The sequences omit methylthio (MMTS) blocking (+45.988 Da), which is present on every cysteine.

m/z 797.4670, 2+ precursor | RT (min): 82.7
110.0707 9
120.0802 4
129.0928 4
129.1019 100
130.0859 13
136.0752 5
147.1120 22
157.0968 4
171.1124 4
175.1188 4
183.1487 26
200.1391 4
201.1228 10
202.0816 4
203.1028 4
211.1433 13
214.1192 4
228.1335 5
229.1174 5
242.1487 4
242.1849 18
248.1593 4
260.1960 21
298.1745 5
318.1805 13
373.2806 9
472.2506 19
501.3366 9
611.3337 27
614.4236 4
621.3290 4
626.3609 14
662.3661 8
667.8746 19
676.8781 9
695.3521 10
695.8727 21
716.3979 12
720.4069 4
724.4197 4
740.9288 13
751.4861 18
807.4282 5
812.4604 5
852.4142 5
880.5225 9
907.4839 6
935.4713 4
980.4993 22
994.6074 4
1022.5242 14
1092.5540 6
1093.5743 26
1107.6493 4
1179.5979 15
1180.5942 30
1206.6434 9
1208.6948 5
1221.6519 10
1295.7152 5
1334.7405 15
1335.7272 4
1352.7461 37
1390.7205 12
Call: LKGSTNLEHIQIIK
Probability correct: 99%
Molecular formula: C71H124N20O21
Explained intensity: 55%
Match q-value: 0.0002
Protein: T-complex protein 1 subunit beta (CCT2, P39076)
Residues: 184-197
Organism: Saccharomyces cerevisiae
Precursor neutral mass: 1592.919 Da
Peak labels:
mz,ion
147.11,y1
260.20,y2
373.28,y3
501.34,y4
614.42,y5
751.49,y6
880.52,y7
1107.65,y9
1208.69,y10
1295.72,y11
1352.75,y12
676.88,y12²⁺
740.93,y13²⁺
242.18,b2
980.50,b9
1221.65,b11
611.33,b11²⁺
1334.74,b12
667.87,b12²⁺
724.42,b13²⁺
129.10,y1-H2O
130.09,y1-NH3
1335.73,y12-NH3
200.14,internal NL-CO
228.13,internal NL
242.15,internal IQ
110.07,imm(H)

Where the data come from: Taxonomy: Saccharomyces cerevisiae. Conditions of this sample: material: whole cell lysate, affinity pulldown eluate; medium: YPD; time: mid-exponential phase. Digested with trypsin. Acquisition was done on Q Exactive.